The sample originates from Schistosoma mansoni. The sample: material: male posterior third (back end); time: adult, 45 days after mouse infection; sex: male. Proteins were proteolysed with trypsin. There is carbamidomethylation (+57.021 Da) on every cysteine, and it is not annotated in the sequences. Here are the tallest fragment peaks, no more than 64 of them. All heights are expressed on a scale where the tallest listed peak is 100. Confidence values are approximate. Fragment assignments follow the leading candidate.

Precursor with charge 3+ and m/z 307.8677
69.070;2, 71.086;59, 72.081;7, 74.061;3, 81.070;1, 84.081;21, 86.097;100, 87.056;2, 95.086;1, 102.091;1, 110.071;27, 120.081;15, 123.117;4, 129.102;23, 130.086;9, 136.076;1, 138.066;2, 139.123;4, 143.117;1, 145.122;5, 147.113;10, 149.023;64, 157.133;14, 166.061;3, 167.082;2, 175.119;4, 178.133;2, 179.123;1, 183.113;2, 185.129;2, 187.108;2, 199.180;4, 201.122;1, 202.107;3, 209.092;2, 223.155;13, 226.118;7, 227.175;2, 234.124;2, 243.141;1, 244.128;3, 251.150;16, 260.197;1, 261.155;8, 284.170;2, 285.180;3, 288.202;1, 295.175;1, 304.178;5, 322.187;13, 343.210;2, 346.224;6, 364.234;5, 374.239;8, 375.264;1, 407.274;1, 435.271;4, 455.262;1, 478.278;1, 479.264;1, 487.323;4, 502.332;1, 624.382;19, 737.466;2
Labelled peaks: 86.097 [imm. L/I] | 110.071 [imm. H] | 129.102 [y1-H2O] | 84.081 [imm. K-NH3] | 624.382 [y5] | 157.133 [a2] | 322.187 [int ALH] | 147.113 [y1] | 130.086 [y1-NH3] | 261.155 [y2] | 374.239 [y3] | 364.234 [int LHI] | 304.178 [y5-NH3 2+] | 487.323 [y4] | 435.271 [b4] | 74.061 [y1 2+] | 244.128 [y2-NH3] | 737.466 [y6] | 87.056 [imm. N] | 185.129 [b2] | 407.274 [a4] | 478.278 [int HILN]
Potential peptides:
1. LALHILNK (high)
Chemical formula: C43H76N12O10 | Matched intensity: 52% | Bond coverage: 6 of 7 | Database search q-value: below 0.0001 | Neutral mass: 920.581 Da | Order not fixed by the main ion series: L1-A2